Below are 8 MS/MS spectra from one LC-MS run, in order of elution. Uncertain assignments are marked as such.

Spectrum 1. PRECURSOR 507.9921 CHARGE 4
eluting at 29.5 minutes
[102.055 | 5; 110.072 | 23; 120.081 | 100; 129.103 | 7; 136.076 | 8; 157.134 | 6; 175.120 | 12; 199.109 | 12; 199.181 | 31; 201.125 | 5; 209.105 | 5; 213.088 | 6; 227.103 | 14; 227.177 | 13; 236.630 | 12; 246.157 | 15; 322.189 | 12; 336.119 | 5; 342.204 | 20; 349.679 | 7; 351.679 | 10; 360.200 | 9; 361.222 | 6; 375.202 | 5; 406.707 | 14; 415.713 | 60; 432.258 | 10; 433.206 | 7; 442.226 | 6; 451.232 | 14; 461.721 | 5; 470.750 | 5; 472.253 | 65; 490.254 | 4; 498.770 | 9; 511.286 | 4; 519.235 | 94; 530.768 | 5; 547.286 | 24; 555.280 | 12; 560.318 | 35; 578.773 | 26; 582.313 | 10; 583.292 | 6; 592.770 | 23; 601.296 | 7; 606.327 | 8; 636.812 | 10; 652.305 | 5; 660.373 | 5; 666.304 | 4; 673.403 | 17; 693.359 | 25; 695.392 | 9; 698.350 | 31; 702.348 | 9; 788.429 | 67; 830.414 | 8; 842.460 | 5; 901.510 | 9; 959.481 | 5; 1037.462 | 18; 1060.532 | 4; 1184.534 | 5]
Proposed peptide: RFNHFYGDFFPEPEAR [0.99]
Annotated peaks: 175.120 [y(1) +R], 246.157 [y(2) +A], 375.202 [y(3) +E], 472.253 [y(4) +P], 236.630 [y(4)++], 601.296 [y(5) +E], 698.350 [y(6) +P], 349.679 [y(6)++], 555.280 [b(4)], 702.348 [b(5) +F], 351.679 [b(5)++], 433.206 [b(6)++ +Y], 461.721 [b(7)++ +G], 1037.462 [b(8) +D], 519.235 [b(8)++], 1184.534 [b(9) +F], 592.770 [b(9)++], 666.304 [b(10)++ +F], 199.109 [PE-CO internal], 227.103 [PE internal], 336.119 [YGD internal], 102.055 [E immonium], 110.072 [H immonium], 120.081 [F immonium], 136.076 [Y immonium]
Likely co-fragmented peptide: LLDISLGGAR, charge 2, m/z 507.80; its peaks: 227.177 [b(2)], 342.204 [b(3)], 360.200 [y(4)], 560.318 [y(6)], 673.403 [y(7)], 788.429 [y(8)], 901.510 [y(9)]

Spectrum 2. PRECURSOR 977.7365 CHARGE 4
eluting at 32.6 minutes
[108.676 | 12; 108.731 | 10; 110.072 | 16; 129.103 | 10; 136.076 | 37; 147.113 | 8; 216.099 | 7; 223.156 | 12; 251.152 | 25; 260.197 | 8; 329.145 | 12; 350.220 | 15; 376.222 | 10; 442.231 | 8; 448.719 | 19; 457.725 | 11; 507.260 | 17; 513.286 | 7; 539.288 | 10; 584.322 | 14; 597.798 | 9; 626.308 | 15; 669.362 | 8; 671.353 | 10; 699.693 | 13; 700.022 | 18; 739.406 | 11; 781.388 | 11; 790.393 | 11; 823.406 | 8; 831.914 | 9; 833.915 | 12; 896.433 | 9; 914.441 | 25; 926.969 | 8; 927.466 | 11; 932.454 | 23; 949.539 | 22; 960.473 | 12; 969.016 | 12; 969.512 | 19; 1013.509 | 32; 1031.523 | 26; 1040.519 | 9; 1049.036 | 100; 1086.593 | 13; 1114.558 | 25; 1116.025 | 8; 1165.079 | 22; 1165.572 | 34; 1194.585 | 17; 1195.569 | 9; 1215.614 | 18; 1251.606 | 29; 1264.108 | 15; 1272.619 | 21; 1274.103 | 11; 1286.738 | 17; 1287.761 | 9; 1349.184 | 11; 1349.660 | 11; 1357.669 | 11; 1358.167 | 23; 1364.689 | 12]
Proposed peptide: HLVYASSSSVYGLNTTMPFSVHDNVDHPISLYAASK [0.99]
Annotated peaks: 147.113 [y(1) +K], 376.222 [y(4) +AAS], 539.288 [y(5) +Y], 739.406 [y(7) +SL], 949.539 [y(9) +PI], 1086.593 [y(10) +H], 833.915 [y(15)++], 926.969 [y(17)++ +SV], 1049.036 [y(19)++ +PF], 699.693 [y(19)+++], 1114.558 [y(20)++ +M], 1165.079 [y(21)++ +T], 1215.614 [y(22)++ +T], 1272.619 [y(23)++ +N], 1357.669 [y(25)++ +GL], 251.152 [b(2) +HL], 350.220 [b(3) +V], 513.286 [b(4) +Y], 584.322 [b(5) +A], 671.353 [b(6) +S], 932.454 [b(9) +SSS], 1031.523 [b(10) +V], 1194.585 [b(11) +Y], 597.798 [b(11)++], 1251.606 [b(12) +G], 626.308 [b(12)++], 1364.689 [b(13) +L], 790.393 [b(15)++ +NT], 129.103 [y(1)-H2O], 1040.519 [y(19)-NH3++], 1264.108 [y(23)-NH3++], 914.441 [b(9)-H2O], 457.725 [b(9)-H2O++], 1013.509 [b(10)-H2O], 507.260 [b(10)-H2O++], 781.388 [b(15)-H2O++], 831.914 [b(16)-H2O++], 223.156 [a(2)], 216.099 [NT internal], 110.072 [H immonium], 136.076 [Y immonium], 700.022 [y(19)+++ isotope], 927.466 [y(17)++ isotope], 1165.572 [y(21)++ isotope], 1358.167 [y(25)++ isotope]
Likely co-fragmented peptide: DVNINIGEKVSVLNAEIK, charge 2, m/z 978.05; its peaks: 260.197 [y(2)], 329.145 [b(3)], 442.231 [b(4)], 669.362 [b(6)], 1286.738 [y(12)]

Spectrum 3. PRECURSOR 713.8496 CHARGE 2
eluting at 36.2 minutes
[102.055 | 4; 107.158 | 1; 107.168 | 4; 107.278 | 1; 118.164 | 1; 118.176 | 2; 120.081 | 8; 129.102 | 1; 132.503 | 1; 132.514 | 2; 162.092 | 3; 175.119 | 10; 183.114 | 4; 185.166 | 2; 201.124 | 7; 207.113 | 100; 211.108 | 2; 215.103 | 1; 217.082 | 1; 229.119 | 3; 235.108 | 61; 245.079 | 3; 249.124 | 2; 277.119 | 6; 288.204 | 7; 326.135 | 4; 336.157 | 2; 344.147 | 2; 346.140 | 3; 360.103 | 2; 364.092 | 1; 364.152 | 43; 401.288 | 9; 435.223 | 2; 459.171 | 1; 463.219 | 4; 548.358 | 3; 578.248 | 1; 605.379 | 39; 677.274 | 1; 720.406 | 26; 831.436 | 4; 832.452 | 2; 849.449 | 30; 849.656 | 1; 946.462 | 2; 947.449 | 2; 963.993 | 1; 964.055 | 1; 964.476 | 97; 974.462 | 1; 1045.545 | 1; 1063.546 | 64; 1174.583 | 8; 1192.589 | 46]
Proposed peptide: SFEVDEDGFLLR [0.99]
Annotated peaks: 175.119 [y(1) +R], 288.204 [y(2) +L], 401.288 [y(3) +L], 548.358 [y(4) +F], 605.379 [y(5) +G], 720.406 [y(6) +D], 849.449 [y(7) +E], 964.476 [y(8) +D], 1063.546 [y(9) +V], 1192.589 [y(10) +E], 235.108 [b(2) +SF], 364.152 [b(3) +E], 463.219 [b(4) +V], 578.248 [b(5) +D], 831.436 [y(7)-H2O], 946.462 [y(8)-H2O], 947.449 [y(8)-NH3], 1045.545 [y(9)-H2O], 1174.583 [y(10)-H2O], 346.140 [b(3)-H2O], 207.113 [a(2)], 336.157 [a(3)], 435.223 [a(4)], 201.124 [EV-CO internal], 211.108 [EV-H2O internal], 215.103 [VD internal], 217.082 [DE-CO internal], 229.119 [EV internal], 245.079 [DE internal], 249.124 [FE-CO internal], 277.119 [FE internal], 326.135 [EVD-H2O internal], 344.147 [EVD internal], 360.103 [DED internal], 459.171 [VDED internal], 102.055 [E immonium], 120.081 [F immonium]

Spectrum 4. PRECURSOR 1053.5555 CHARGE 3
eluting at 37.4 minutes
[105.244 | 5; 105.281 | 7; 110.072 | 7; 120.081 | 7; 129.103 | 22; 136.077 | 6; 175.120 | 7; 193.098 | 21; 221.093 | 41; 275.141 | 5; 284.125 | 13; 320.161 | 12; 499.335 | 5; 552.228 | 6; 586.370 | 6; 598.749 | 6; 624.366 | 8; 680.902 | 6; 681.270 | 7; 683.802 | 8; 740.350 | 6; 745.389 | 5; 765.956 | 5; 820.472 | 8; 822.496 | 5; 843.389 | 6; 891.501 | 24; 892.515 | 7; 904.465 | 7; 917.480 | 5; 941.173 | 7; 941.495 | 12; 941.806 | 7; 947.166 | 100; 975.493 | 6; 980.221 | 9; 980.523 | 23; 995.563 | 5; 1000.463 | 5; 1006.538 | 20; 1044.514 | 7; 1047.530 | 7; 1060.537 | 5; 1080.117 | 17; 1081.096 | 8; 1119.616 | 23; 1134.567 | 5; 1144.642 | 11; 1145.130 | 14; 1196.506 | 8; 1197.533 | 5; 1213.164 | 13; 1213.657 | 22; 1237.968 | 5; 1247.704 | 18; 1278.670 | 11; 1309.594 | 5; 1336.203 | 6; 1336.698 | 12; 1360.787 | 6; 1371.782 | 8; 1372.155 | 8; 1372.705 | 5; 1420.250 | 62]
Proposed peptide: GYVPADMHEGLSEEIGLIKLDASFSPVRK [0.99]
Annotated peaks: 499.335 [y(4)], 586.370 [y(5) +S], 820.472 [y(7) +SF], 891.501 [y(8) +A], 1006.538 [y(9) +D], 1119.616 [y(10) +L], 1247.704 [y(11) +K], 624.366 [y(11)++], 1360.787 [y(12) +I], 680.902 [y(12)++], 765.956 [y(14)++ +GL], 822.496 [y(15)++ +I], 1080.117 [y(20)++], 1144.642 [y(21)++ +E], 1213.164 [y(22)++ +H], 1278.670 [y(23)++ +M], 1336.203 [y(24)++ +D], 1420.250 [y(26)++ +PA], 947.166 [y(26)+++], 221.093 [b(2) +GY], 320.161 [b(3) +V], 843.389 [b(16)++], 1134.567 [b(21)++], 129.103 [y(1)-H2O], 193.098 [a(2)], 1047.530 [p-H2O+++], 284.125 [PAD internal], 552.228 [PADMH internal], 681.270 [PADMHE internal], 110.072 [H immonium], 120.081 [F immonium], 136.077 [Y immonium], 1213.657 [y(22)++ isotope], 1336.698 [y(24)++ isotope]

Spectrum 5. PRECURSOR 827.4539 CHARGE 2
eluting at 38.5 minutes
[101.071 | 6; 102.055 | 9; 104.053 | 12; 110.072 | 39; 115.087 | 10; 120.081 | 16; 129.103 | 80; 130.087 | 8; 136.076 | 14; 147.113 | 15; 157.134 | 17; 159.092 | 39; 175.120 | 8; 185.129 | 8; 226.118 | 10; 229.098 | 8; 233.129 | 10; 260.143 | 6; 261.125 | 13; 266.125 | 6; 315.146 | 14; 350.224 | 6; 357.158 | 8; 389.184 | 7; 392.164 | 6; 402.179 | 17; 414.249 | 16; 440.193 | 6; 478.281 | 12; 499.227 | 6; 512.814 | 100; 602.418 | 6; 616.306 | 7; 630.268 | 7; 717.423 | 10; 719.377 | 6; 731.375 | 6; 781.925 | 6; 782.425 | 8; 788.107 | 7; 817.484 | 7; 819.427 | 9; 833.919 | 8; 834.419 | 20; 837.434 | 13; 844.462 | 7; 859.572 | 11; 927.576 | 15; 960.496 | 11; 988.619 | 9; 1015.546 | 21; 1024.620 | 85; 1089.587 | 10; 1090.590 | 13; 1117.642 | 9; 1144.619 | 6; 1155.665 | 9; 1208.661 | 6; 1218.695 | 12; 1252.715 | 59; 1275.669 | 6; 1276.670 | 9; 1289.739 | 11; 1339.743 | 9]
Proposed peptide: GAWSPMPPISGLAITR [0.90]
Annotated peaks: 175.120 [y(1) +R], 717.423 [y(7)], 927.576 [y(9) +PI], 1024.620 [y(10) +P], 512.814 [y(10)++], 1155.665 [y(11) +M], 1252.715 [y(12) +P], 1339.743 [y(13) +S], 315.146 [b(3) +GAW], 402.179 [b(4) +S], 499.227 [b(5) +P], 630.268 [b(6) +M], 101.071 [a(2)], 157.134 [LA-CO internal], 185.129 [LA internal], 104.053 [M immonium], 159.092 [W immonium]
Likely co-fragmented peptide: VLHQPFDPQNEFSVPYMWGNTGLMVNRK, charge 4, m/z 826.91; its peaks: 147.113 [y(1)], 478.281 [b(4)], 837.434 [b(7)], 1089.587 [y(10)], 1275.669 [y(11)]

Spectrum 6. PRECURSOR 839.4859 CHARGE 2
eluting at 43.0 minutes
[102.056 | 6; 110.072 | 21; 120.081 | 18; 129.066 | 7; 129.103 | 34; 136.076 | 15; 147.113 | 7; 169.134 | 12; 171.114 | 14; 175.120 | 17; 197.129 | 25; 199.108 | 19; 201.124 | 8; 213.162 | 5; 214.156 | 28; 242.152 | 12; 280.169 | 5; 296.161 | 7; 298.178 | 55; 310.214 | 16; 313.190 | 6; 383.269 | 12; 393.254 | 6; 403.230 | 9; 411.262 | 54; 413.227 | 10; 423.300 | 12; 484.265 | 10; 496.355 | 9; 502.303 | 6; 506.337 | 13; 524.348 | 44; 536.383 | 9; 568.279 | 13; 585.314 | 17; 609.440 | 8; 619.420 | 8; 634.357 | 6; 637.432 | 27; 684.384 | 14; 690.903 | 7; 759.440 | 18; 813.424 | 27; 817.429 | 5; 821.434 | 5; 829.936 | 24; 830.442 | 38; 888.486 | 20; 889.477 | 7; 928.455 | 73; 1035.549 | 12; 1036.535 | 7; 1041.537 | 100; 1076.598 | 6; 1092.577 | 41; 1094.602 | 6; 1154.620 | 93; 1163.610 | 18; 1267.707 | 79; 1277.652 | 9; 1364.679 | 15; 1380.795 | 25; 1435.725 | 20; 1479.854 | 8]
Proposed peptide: TPVILLIDEVTAHTR [0.99]
Annotated peaks: 175.120 [y(1) +R], 413.227 [y(3) +HT], 484.265 [y(4) +A], 585.314 [y(5) +T], 684.384 [y(6) +V], 813.424 [y(7) +E], 928.455 [y(8) +D], 1041.537 [y(9) +I], 1154.620 [y(10) +L], 1267.707 [y(11) +L], 634.357 [y(11)++], 1380.795 [y(12) +I], 690.903 [y(12)++], 1479.854 [y(13) +V], 199.108 [b(2) +TP], 298.178 [b(3) +V], 411.262 [b(4) +I], 524.348 [b(5) +L], 637.432 [b(6) +L], 280.169 [b(3)-H2O], 393.254 [b(4)-H2O], 506.337 [b(5)-H2O], 619.420 [b(6)-H2O], 171.114 [a(2)], 383.269 [a(4)], 496.355 [a(5)], 609.440 [a(6)], 169.134 [PV-CO internal], 197.129 [PV internal], 201.124 [VT internal], 213.162 [VI internal], 310.214 [PVI internal], 423.300 [PVIL internal], 536.383 [PVILL internal], 102.056 [E immonium], 110.072 [H immonium]
Likely co-fragmented peptide: QIASNAGFEGSIVVER, charge 2, m/z 838.93; its peaks: 242.152 [b(2)], 313.190 [b(3)], 403.230 [y(3)], 502.303 [y(4)], 759.440 [y(7)], 888.486 [y(8)], 1035.549 [y(9)], 1092.577 [y(10)], 1163.610 [y(11)], 1277.652 [y(12)], 1364.679 [y(13)], 1435.725 [y(14)]

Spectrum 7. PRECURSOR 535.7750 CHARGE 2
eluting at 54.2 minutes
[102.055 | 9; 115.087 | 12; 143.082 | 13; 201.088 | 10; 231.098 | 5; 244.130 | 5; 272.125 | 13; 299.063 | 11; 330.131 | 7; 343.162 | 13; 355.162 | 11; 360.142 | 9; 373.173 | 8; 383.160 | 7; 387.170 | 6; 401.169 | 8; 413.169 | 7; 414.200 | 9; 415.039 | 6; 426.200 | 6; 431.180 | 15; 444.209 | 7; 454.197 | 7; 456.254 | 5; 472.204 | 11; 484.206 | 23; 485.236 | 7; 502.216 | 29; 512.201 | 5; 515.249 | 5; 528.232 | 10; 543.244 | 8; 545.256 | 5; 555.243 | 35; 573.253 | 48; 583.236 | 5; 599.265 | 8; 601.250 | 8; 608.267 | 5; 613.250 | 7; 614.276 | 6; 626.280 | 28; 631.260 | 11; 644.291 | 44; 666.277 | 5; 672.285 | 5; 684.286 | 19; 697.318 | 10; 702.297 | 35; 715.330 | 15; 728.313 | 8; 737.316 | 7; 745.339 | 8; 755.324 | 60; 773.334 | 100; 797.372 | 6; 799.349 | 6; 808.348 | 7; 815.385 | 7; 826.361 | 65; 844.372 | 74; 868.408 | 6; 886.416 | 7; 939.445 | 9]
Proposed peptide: LEAAEVDAPR [0.60]
Annotated peaks: 939.445 [y(9)-H2O], 102.055 [E immonium]

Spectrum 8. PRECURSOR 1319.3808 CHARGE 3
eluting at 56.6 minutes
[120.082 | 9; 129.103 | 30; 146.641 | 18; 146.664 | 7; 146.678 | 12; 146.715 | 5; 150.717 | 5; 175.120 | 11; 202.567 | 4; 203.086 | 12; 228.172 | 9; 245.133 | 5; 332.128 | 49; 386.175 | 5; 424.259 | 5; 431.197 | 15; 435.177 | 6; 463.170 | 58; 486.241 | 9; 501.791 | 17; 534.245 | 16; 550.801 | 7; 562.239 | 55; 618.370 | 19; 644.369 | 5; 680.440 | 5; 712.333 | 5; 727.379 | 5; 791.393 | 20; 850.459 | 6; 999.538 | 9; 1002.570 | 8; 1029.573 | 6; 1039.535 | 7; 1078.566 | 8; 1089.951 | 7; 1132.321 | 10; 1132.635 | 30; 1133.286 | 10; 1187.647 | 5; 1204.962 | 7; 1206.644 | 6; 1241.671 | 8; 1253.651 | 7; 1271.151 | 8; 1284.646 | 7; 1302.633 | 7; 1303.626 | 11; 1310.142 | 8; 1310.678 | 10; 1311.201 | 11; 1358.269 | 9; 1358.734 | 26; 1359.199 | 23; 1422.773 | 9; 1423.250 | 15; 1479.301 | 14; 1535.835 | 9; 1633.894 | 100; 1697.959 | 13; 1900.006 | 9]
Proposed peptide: AMEMVKPVLLEPLVLLTVSVPDEFMGDVIGDLSSRR [0.90]
Annotated peaks: 175.120 [y(1) +R], 618.370 [y(5)], 1002.570 [y(9)], 501.791 [y(9)++], 791.393 [y(14)++], 1479.301 [y(27)++], 1535.835 [y(28)++ +L], 1633.894 [y(30)++ +PV], 1697.959 [y(31)++ +K], 203.086 [b(2) +AM], 332.128 [b(3) +E], 463.170 [b(4) +M], 562.239 [b(5) +V], 999.538 [b(9)], 1241.671 [b(11) +LE], 435.177 [a(4)], 534.245 [a(5)], 228.172 [VK internal], 120.082 [F immonium]

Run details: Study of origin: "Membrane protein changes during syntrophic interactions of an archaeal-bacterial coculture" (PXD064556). The study covers Nitratidesulfovibrio vulgaris str. Hildenborough and Methanococcus maripaludis S2. Protein digestion was performed with trypsin. The fragmentation method was HCD, and the measurements were made on Orbitrap Exploris 480.